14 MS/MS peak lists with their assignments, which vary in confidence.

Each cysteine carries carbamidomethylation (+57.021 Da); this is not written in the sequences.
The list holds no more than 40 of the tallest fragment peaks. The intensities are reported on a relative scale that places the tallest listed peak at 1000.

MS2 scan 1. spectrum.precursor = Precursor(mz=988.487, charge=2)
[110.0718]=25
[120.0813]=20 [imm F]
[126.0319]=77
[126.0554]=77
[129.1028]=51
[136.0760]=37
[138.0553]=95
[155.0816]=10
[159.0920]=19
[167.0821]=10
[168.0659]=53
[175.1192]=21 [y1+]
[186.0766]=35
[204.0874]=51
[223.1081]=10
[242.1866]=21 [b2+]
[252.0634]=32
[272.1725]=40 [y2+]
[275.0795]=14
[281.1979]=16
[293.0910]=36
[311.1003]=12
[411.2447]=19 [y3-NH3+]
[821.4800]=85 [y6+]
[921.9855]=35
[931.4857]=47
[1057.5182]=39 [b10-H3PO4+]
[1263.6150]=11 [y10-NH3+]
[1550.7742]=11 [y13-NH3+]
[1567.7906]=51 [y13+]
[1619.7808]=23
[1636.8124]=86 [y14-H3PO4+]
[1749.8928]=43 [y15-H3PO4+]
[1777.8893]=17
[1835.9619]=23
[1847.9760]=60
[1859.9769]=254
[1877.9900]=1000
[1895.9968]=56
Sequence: KLS[Phospho]SSISEQDFFVRPR, 0.85

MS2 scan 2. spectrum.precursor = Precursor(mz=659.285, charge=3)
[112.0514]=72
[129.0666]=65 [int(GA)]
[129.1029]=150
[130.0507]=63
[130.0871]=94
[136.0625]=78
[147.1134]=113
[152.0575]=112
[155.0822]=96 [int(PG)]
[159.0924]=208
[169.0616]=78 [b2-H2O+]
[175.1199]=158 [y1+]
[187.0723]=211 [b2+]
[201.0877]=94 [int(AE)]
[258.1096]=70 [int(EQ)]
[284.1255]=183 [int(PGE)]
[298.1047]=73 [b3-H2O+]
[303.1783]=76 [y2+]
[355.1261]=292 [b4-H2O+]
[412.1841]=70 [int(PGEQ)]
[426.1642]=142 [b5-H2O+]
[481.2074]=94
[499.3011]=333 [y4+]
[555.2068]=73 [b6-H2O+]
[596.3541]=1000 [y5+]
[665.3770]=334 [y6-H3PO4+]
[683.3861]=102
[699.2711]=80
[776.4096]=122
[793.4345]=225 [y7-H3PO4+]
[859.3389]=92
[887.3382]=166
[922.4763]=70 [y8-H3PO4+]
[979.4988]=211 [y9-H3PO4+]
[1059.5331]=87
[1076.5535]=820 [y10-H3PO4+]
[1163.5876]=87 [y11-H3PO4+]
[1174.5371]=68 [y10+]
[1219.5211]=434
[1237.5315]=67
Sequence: EGEGAEAASPGEQS[Phospho]PPVQR, 0.99

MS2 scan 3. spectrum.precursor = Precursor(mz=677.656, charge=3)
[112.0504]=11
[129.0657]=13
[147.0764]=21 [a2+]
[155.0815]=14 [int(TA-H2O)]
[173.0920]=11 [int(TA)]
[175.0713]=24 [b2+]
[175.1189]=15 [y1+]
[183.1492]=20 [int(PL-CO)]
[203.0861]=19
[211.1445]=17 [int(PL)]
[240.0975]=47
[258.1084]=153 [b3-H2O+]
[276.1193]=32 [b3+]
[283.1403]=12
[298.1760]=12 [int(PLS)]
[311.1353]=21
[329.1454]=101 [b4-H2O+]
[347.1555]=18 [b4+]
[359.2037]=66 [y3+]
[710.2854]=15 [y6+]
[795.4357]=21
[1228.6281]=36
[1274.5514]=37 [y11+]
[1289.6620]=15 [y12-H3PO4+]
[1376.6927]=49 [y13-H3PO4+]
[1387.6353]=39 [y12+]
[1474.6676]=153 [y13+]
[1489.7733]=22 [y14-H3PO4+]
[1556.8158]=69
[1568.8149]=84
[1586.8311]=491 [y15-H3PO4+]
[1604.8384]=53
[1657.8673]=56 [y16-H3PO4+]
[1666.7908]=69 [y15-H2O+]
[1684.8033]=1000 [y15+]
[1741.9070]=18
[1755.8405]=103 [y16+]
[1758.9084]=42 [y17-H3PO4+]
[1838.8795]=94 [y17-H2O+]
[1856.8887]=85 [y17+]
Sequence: SSTAPLSLSYSARPSS[Phospho]PSR, 0.80 / SSTAPLSLSYSARPS[Phospho]SPSR, 0.15
Positional isomers that this scan does not fully resolve.

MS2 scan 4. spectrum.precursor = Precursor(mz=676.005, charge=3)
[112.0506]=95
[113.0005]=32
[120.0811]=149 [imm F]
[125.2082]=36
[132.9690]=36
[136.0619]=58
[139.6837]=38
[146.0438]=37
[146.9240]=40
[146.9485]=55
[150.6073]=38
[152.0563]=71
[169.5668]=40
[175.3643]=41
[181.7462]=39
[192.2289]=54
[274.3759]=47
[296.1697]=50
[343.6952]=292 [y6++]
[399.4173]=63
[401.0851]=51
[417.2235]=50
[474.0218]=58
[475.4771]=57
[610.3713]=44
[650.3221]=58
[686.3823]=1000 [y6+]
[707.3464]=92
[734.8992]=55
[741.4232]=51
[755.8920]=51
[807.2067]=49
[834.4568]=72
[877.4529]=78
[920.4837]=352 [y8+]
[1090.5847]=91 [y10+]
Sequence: GTS[Phospho]QQQILGISFPEALTR, 0.35 / GT[Phospho]SQQQILGISFPEALTR, 0.20
Positional isomers that this scan does not fully resolve.

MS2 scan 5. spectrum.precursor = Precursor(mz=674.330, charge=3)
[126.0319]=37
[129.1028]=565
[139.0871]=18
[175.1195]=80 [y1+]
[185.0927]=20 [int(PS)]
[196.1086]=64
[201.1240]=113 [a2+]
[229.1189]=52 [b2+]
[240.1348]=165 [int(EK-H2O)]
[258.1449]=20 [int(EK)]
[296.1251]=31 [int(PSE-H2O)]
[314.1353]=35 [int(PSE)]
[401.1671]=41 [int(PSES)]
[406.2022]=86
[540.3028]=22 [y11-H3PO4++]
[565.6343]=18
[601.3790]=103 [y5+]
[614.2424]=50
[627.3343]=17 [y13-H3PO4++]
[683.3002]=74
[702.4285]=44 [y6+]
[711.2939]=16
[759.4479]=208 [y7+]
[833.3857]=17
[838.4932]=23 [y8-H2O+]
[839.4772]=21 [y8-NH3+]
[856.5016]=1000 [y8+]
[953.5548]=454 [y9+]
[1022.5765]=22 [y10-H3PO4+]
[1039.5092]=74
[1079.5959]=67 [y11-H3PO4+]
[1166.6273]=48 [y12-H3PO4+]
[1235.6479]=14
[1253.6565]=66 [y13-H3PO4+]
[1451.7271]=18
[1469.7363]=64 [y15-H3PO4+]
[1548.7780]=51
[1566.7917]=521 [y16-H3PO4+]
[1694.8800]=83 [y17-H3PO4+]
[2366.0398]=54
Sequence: VEKPSESSGS[Phospho]PPGTGLQKR, 0.99

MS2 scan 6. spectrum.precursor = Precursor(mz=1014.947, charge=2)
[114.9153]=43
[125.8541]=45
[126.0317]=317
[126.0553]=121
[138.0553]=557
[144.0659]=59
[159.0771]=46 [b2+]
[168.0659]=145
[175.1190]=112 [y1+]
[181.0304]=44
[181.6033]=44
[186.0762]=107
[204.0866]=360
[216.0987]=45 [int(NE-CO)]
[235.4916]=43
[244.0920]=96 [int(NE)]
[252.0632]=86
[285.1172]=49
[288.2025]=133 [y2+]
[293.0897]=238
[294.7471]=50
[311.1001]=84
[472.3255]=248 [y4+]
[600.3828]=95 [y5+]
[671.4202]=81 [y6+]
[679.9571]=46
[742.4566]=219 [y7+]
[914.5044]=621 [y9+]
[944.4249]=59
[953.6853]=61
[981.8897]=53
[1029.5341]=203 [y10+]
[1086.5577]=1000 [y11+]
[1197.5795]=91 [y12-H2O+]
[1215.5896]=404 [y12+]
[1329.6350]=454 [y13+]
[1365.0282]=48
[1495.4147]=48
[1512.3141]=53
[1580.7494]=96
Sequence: ASSSS[Phospho]SLNEGDGDAAQALLR, 0.30 / ASSS[Phospho]SSLNEGDGDAAQALLR, 0.25 / ASS[Phospho]SSSLNEGDGDAAQALLR, 0.20 / ASSSSS[Phospho]LNEGDGDAAQALLR, 0.20
Positional isomers that this scan does not fully resolve.

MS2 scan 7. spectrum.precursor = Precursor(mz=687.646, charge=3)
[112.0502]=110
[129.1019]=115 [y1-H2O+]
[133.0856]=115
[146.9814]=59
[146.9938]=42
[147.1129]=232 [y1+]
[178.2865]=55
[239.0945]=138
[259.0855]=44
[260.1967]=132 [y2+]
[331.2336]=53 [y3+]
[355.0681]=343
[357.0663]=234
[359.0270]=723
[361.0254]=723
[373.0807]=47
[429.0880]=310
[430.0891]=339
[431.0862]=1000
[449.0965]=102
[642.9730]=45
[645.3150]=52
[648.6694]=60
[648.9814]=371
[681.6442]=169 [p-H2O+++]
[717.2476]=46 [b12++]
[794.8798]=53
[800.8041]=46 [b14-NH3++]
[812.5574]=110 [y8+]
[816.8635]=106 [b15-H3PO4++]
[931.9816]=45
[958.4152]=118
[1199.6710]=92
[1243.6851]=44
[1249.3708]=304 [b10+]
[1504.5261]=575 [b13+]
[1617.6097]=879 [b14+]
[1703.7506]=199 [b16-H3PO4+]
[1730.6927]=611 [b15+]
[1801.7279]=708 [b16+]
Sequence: S[Phospho]S[Phospho]PSRDQESDALALLALK, 0.40 / SS[Phospho]PS[Phospho]RDQESDALALLALK, 0.20 / SS[Phospho]PSRDQES[Phospho]DALALLALK, 0.10 / S[Phospho]SPS[Phospho]RDQESDALALLALK, 0.10
Positional isomers that this scan does not fully resolve.

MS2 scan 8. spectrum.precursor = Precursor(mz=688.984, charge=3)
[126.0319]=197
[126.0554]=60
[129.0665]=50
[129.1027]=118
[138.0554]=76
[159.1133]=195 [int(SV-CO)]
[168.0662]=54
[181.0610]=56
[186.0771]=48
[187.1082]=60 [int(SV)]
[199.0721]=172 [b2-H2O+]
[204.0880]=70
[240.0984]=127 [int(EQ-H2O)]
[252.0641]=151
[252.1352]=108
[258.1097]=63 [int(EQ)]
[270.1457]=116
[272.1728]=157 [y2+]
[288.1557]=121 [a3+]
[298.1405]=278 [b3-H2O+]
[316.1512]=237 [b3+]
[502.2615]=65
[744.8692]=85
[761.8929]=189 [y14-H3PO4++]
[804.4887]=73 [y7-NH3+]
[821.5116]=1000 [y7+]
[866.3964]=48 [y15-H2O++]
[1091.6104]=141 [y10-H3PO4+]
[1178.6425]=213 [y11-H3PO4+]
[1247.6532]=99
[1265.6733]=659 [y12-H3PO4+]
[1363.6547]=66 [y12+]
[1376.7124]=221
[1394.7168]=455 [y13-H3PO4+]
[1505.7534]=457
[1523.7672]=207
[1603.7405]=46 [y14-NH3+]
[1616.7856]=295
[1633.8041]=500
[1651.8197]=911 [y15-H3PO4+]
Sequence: [Acetyl]-SSVEQESSSNS[Phospho]PPAKRPR, 0.60 / [Acetyl]-SSVEQESSS[Phospho]NSPPAKRPR, 0.20 / [Acetyl]-SSVEQESS[Phospho]SNSPPAKRPR, 0.05
Positional isomers that this scan does not fully resolve.

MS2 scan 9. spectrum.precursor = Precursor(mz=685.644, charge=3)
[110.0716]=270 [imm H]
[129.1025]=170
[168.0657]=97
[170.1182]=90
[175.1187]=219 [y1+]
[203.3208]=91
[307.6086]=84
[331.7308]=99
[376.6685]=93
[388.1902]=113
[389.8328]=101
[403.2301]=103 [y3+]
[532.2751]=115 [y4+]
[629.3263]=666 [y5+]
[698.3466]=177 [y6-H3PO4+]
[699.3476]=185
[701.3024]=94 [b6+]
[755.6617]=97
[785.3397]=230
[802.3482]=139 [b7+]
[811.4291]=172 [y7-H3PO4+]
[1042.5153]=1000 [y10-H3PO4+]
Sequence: SNFHTNTISGSLS[Phospho]PEVER, 0.98

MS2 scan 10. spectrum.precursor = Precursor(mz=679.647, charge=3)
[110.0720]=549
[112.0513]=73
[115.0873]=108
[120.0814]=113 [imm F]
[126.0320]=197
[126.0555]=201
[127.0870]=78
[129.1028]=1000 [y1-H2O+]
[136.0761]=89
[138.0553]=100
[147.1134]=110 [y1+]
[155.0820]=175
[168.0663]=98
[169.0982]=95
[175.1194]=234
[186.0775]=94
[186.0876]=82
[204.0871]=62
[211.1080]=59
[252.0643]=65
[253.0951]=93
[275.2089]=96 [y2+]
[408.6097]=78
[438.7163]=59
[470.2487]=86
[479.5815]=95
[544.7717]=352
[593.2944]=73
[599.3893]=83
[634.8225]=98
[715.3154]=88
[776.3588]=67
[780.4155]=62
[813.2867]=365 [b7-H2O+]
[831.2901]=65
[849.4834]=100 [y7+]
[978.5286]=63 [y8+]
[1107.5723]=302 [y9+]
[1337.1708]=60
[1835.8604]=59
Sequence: KS[Phospho]TM[Oxidation]DATVEEGQEFIKK, 0.60 / KST[Phospho]M[Oxidation]DATVEEGQEFIKK, 0.25
Positional isomers that this scan does not fully resolve.

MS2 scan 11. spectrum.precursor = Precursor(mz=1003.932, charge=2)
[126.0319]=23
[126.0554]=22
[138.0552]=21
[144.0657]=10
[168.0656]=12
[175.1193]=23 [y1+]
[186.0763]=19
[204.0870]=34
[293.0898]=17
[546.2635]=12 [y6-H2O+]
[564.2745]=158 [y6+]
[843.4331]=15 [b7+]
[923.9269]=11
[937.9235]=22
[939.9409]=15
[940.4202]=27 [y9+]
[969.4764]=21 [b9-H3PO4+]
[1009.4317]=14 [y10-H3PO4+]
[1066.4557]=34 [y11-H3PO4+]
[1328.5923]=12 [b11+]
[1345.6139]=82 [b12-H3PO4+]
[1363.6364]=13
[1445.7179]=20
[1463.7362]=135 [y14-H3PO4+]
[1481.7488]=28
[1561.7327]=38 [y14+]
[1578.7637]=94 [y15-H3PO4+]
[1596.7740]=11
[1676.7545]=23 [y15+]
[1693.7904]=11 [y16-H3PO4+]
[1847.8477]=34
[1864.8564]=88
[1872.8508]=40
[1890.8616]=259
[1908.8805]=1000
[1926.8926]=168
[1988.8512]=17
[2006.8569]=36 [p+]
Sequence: TNDDKLRGS[Phospho]FNDGSGSTR, 0.90

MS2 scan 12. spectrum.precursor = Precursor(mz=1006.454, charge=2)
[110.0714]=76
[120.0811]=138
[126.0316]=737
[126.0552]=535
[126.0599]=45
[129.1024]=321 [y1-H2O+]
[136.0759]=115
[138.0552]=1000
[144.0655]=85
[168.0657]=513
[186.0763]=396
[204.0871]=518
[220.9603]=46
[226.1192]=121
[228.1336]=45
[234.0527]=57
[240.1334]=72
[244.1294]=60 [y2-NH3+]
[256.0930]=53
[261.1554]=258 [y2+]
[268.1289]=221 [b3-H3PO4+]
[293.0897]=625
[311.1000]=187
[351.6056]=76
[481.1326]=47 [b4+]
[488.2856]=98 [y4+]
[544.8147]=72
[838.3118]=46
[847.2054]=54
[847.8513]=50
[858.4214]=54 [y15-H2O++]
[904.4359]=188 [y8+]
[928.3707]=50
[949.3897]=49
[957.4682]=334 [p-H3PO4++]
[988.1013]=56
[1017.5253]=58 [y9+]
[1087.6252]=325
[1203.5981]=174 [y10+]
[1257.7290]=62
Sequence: T[Phospho]PSDAEKWLESAENINK, 0.65 / TPS[Phospho]DAEKWLESAENINK, 0.25
Positional isomers that this scan does not fully resolve.

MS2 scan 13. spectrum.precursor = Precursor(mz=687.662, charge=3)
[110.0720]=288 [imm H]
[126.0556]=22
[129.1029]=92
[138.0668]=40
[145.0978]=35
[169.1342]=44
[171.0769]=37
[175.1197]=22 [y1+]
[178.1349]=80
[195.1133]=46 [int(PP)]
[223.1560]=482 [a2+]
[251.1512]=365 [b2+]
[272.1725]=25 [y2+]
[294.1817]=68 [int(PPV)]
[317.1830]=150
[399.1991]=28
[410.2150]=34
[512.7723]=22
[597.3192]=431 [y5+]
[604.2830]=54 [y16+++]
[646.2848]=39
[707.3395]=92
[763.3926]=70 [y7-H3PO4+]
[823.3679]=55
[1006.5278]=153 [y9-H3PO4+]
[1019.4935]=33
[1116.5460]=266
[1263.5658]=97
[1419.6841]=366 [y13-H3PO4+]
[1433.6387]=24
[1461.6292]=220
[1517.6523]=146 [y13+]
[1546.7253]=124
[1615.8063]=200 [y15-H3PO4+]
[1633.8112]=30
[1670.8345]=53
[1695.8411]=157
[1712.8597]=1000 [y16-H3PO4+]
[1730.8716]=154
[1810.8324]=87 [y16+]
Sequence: HLPPVPSNDSRPS[Phospho]PPMPR, 0.80 / HLPPVPS[Phospho]NDSRPSPPMPR, 0.05
Positional isomers that this scan does not fully resolve.

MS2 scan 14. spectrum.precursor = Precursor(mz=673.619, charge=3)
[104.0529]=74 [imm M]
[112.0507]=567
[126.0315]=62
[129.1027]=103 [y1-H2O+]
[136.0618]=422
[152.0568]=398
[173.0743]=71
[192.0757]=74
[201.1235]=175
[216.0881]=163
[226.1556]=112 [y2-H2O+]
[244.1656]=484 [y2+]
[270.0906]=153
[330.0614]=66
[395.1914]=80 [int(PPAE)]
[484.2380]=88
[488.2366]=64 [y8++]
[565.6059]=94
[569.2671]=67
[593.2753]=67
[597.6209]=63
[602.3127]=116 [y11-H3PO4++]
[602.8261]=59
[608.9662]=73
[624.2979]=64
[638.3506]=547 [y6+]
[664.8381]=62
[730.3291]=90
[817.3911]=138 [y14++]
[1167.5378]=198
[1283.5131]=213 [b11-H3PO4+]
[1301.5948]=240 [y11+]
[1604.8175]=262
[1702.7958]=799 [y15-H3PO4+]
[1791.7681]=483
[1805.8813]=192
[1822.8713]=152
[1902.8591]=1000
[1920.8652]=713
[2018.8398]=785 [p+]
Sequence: MSS[Phospho]FGKPNDRT[Phospho]PPAEPK, 0.50 / MS[Phospho]SFGKPNDRT[Phospho]PPAEPK, 0.40
Positional isomers that this scan does not fully resolve.

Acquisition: Species sampled: Exaiptasia diaphana. Enzyme used for proteolysis: trypsin. Processing: isotope clusters collapsed and converted to charge 1; other peaks left as measured.